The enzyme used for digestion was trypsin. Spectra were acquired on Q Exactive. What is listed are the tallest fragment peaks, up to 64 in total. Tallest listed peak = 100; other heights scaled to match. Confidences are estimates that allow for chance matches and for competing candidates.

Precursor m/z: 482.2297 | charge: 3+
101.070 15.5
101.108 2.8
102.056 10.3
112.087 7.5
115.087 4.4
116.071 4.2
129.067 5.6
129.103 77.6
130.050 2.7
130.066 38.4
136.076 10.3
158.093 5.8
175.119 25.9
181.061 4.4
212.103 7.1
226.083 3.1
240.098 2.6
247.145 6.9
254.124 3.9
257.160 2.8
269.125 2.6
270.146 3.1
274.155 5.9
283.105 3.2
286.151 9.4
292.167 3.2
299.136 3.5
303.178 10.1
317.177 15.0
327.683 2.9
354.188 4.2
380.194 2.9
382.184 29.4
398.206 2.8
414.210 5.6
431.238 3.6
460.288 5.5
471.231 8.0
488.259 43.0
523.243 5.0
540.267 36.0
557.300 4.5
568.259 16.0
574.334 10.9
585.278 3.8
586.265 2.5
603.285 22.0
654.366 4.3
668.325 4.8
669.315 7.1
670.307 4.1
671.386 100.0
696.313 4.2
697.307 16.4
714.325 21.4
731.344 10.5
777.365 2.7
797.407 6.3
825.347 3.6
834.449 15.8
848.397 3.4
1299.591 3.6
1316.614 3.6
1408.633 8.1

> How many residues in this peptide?
It contains 11 residues.

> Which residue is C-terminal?
R, arginine.

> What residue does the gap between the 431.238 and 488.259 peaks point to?
Difference 57.021, in line with glycine (G) (residue mass 57.021).

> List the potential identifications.
QNRWEQDGQQR
Est. probability: 99%

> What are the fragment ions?
175.119 = y1 +R; 303.178 = y2 +Q; 431.238 = y3 +Q; 488.259 = y4 +G; 603.285 = y5 +D; 731.344 = y6 +Q; 1316.614 = y10; 158.093 = y1-NH3; 286.151 = y2-NH3; 414.210 = y3-NH3; 471.231 = y4-NH3; 586.265 = y5-NH3; 1299.591 = y10-NH3; 226.083 = b2-NH3; 382.184 = b3-NH3; 568.259 = b4-NH3; 697.307 = b5-NH3; 101.070 = a1; 102.056 = imm. E; 112.087 = imm. R-NH3
Probably mixed in: KYPNSVVR [z=2] - 292.167 = b2; 460.288 = y4; 574.334 = y5; 671.386 = y6; 834.449 = y7